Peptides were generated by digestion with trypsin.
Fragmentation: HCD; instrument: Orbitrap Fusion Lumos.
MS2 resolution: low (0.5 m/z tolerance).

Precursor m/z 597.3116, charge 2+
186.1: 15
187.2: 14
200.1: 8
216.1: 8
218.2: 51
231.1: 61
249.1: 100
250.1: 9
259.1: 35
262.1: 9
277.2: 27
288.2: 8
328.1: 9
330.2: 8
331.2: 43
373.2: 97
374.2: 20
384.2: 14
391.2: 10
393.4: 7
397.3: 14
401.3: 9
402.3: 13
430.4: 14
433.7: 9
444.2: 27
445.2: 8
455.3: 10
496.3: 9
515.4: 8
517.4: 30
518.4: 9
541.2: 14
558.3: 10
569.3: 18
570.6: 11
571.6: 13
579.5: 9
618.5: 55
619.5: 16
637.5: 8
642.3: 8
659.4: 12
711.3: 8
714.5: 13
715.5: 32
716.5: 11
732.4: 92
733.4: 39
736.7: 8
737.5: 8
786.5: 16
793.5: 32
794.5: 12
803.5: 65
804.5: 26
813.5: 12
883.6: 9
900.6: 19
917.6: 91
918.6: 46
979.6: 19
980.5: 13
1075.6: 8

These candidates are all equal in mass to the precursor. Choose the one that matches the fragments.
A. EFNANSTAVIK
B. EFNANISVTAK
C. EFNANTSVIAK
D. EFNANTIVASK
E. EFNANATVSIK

Final answer: C, EFNANTSVIAK. Count the b and y ions that match: 8 for A, 8 for B, 12 for C, 9 for D and 7 for E.

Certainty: 0.99
Fragment assignments:
200.1 → y2-H2O
218.2 → y2
249.1 → a2
259.1 → b2-H2O or y5²⁺
277.2 → b2
331.2 → y3
373.2 → b3-H2O
391.2 → b3
393.4 → y8-H2O²⁺
402.3 → y8²⁺
430.4 → y4
444.2 → b4-H2O
517.4 → y5
518.4 → y5 13C
558.3 → b5-H2O
618.5 → y6
619.5 → y6 13C
659.4 → b6-H2O
714.5 → y7-H2O
715.5 → y7-NH3
716.5 → y7-NH3 13C
732.4 → y7
733.4 → y7 13C
803.5 → y8
804.5 → y8 13C
900.6 → y9-NH3
917.6 → y9
918.6 → y9 13C